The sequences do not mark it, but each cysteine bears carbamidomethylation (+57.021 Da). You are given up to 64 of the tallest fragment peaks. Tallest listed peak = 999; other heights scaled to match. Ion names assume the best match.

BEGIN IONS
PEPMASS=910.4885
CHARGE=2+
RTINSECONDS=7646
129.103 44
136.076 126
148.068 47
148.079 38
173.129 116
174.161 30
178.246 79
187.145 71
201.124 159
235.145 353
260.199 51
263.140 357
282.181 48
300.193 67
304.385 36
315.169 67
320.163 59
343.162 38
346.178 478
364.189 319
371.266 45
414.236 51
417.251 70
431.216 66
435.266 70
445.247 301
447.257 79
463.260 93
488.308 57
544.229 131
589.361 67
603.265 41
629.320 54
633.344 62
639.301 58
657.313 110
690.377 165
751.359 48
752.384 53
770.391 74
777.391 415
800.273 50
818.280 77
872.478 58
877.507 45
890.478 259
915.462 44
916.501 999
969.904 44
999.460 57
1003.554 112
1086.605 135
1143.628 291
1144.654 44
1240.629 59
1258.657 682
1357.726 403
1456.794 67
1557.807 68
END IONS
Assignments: y1-H2O+ 129.103, immonium Y 136.076, internal VT-CO 173.129, internal VT 201.124, a2+ 235.145, y2+ 260.199, b2+ 263.140, internal VTV-H2O 282.181, internal VTV 300.193, internal N(+0.98)GGI 343.162, b3-H2O+ 346.178, b3+ 364.189, internal TTDL 431.216, b4-H2O+ 445.247, b4+ 463.260, y4+ 488.308, internal PETTD 544.229, y5+ 589.361, internal PETTDL 657.313, y8+ 916.501, y10+ 1086.605, y11+ 1143.628, y12-H2O+ 1240.629, y12+ 1258.657, y13+ 1357.726, y14+ 1456.794
Assignment: YVTVVN(+0.98)GGIPETTDLLK (confidence 0.99)
Calculated mass: 1818.9615 Da | Cleavages seen: 10 of 16 | Source protein: Aldehyde dehydrogenase (alh-4, A0A486WWU7) | Location: 161-177 | Taxon: Caenorhabditis elegans | Order not fixed by the main ion series: Y1-V2, G8-I9, P10-T12, D14-L15, L16-K17

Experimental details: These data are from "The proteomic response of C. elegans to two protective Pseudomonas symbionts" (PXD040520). The material is from Caenorhabditis elegans. Sample details: material: whole body; genotype: wild type; treatment: Escherichia coli OP50 (control); time: 12 h post L4 (young adult); medium: peptone-free medium plates. For digestion, trypsin was used. MS instrument: Orbitrap Fusion Lumos | fragmentation: HCD.